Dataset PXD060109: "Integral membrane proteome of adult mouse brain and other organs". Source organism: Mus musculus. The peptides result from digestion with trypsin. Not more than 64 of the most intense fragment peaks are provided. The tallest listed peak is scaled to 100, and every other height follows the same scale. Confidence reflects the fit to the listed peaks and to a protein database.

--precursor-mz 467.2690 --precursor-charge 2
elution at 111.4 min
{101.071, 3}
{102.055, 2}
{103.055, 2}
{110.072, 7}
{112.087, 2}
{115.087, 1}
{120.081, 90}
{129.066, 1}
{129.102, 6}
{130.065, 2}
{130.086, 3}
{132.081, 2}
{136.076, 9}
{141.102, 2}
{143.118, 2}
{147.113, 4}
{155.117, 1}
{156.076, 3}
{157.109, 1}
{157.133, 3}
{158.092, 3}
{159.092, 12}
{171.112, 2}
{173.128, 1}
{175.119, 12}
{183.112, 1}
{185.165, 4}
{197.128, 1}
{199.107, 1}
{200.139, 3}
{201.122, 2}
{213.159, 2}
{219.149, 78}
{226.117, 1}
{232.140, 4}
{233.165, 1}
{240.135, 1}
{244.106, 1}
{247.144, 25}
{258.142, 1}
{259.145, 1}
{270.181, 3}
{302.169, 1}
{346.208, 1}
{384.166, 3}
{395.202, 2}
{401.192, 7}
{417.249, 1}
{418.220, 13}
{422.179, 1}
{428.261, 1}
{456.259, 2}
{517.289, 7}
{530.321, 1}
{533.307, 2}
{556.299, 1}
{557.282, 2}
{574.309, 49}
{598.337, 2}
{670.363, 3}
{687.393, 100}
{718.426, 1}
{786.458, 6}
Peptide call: FVLGVWGR (very high, 99%)
Molecular formula: C46H68N12O9
Monoisotopic mass: 932.5232 Da
Precursor error: +0.2 ppm
Bond coverage: 7 of 7
Species: Mus musculus
Cleavage: one end was not made by the enzyme
Residues the ladder does not order: none
Fragment ions:
| m/z | ion |
|---|---|
| 687.393 | y6 |
| 120.081 | F immonium |
| 219.149 | a2 |
| 574.309 | y5 |
| 247.144 | b2 |
| 418.220 | y3 |
| 159.092 | W immonium |
| 175.119 | y1 |
| 517.289 | y4 |
| 401.192 | y3-NH3 |
| 786.458 | y7 |
| 232.140 | y2 |
| 185.165 | int. VL-CO |
| 158.092 | y1-NH3 |
| 270.181 | int. VLG |
| 670.363 | y6-NH3 |
| 171.112 | int. LG |
| 557.282 | y5-NH3 |
| 456.259 | int. LGVW |
| 112.087 | R-NH3 immonium |
| 213.159 | int. VL |
| 143.118 | int. LG-CO |
| 259.145 | y4^2 |
| 244.106 | int. WG |
| 157.109 | y1-H2O |
| 417.249 | b4 |